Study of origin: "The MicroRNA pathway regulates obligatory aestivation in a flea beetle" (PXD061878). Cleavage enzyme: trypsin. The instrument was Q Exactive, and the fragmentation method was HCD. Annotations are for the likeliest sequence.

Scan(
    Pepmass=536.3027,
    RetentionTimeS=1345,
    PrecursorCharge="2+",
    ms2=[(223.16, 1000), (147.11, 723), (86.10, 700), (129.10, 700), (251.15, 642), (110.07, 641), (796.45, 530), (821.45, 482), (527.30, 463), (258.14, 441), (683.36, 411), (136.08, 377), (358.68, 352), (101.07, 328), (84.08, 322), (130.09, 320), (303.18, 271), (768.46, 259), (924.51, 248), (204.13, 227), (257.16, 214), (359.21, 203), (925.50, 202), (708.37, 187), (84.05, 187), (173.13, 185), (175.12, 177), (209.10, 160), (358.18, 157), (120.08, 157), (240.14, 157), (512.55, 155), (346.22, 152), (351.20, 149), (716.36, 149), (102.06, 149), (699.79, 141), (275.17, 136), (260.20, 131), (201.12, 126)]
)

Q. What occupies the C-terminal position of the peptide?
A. Lysine, written K.

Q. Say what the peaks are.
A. 147.11 = y1 +K, 204.13 = y2 +G, 351.20 = y3 +F, 708.37 = y8, 821.45 = y9 +I, 251.15 = b2 +HI, 925.50 = b10, 129.10 = y1-H2O, 130.09 = y1-NH3, 346.22 = b3-H2O, 223.16 = a2, 84.08 = imm K-NH3, 86.10 = imm L/I, 110.07 = imm H, 120.08 = imm F

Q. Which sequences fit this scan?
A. HIIAGASAFGK (0.99)

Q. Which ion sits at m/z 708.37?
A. The peak at m/z 708.37 belongs to y8, i.e. the last 8 residues (AGASAFGK), charge 1+.

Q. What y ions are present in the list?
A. y1, y2, y3, y8 and y9.

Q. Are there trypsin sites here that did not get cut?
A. No missed cleavages.